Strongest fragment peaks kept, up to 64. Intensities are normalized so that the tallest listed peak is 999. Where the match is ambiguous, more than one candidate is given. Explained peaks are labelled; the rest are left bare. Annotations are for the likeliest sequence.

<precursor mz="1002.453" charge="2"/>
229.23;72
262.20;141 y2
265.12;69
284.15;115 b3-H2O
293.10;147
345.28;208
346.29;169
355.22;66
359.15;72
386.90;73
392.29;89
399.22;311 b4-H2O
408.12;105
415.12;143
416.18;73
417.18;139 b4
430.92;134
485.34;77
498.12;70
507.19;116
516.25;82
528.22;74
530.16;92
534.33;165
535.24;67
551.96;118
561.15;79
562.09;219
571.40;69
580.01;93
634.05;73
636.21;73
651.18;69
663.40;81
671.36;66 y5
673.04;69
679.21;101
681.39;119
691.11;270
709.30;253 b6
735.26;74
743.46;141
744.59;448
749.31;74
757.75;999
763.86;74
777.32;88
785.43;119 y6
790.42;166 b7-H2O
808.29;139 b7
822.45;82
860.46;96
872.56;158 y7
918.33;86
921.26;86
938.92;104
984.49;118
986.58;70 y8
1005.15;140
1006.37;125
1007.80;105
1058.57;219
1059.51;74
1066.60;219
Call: EGDDYEVLPNSNFYVSR 99%
Formula: C88H126N22O32 | Calculated monoisotopic mass: 2002.8908 Da | Intensity explained: 19% | Bonds covered: 8 of 16 | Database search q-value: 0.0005 | Taxon: Mus musculus | Precursor neutral mass: 2002.891 Da

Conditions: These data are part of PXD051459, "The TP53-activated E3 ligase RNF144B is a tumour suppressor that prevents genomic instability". The biological material was derived from Mus musculus. Conditions of this sample: material: oncogene-expressing (E1A, HRas G12V) mouse embryonic fibroblasts; genotype: Rnf144b knockdown (shRNA); medium: DMEM with 10% FBS. The digestion used trypsin. Precursors were fragmented using HCD; instrument: Orbitrap Eclipse. Fragment tolerance: 0.5 m/z.